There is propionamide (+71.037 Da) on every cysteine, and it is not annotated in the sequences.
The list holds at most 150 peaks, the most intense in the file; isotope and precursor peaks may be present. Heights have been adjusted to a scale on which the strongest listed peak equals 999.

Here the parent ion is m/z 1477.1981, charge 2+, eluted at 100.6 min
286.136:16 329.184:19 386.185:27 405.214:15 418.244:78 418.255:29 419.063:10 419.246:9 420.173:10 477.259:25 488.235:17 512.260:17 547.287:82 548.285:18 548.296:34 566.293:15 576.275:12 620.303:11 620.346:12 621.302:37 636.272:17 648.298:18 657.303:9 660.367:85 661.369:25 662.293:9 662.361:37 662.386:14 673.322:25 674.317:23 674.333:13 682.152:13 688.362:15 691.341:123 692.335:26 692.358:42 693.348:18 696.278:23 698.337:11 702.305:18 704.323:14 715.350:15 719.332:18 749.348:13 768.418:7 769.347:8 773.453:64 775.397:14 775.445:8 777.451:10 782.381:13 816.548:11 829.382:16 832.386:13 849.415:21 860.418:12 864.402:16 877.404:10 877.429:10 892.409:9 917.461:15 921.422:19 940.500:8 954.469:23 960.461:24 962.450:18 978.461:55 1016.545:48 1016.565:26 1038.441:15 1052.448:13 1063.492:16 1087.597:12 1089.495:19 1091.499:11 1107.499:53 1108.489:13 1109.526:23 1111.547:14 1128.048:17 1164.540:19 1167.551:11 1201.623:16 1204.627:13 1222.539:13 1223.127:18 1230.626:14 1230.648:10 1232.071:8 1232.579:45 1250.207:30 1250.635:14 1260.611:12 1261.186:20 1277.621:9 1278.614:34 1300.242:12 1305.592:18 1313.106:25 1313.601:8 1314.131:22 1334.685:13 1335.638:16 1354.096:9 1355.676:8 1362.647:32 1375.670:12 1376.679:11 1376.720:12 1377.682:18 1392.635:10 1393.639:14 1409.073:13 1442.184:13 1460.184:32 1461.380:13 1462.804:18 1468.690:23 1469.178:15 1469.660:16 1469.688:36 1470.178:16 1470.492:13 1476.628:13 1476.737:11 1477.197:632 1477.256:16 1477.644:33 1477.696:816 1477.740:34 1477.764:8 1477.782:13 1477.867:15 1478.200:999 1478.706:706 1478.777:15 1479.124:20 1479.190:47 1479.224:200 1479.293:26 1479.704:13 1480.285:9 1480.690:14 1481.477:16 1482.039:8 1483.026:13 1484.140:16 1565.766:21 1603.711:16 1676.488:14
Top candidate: SQLYQAWTEGLDWCNAGWLLEGSVR
Est. probability: 99%
Modified residues: only the fixed ones
Molecular formula: C133H193N35O40S
Monoisotopic mass: 2952.3865 Da
Bonds covered: 17 of 24
Protein: Hyaluronan and proteoglycan link protein 2 (HAPLN2, Q9GZV7)
Position in protein: 181-205
Protein's organism: Homo sapiens
Order taken from the database: S1-L3, Y4-Q5, G17-W18, G22-R25
Fragment annotation: 329.18 (b3+), 386.19 (int QAW), 405.21 (int QLY), 418.24 (y4+), 419.25 (y4+ isotope), 547.29 (y5+), 548.30 (y5+ isotope), 620.30 (b5+), 660.37 (y6+), 661.37 (y6+ isotope), 673.32 (b6-H2O+), 691.34 (b6+), 773.45 (y7+), 877.43 (b7+), 960.46 (b8-H2O+), 978.46 (b8+), 1016.55 (y9+), 1087.60 (y10+), 1089.50 (b9-H2O+), 1107.50 (b9+), 1164.54 (b10+), 1167.55 (y20++), 1201.62 (y11+), 1260.61 (b11-NH3+), 1277.62 (b11+), 1313.11 (y22++), 1313.60 (y22++ isotope), 1375.67 (y12+), 1376.68 (y12+ isotope), 1392.64 (b12+), 1393.64 (b12+ isotope), 1468.69 (precursor-NH3++), 1477.20 (precursor++), 1477.70 (precursor++ isotope)

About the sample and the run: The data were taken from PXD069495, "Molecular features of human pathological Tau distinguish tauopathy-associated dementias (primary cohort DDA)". Sample: Homo sapiens. Recorded for this sample: material: cerebral cortex; clinical group: chronic traumatic encephalopathy; extract: sarkosyl-insoluble fraction. The digest was prepared with trypsin. Acquisition was done on timsTOF Pro.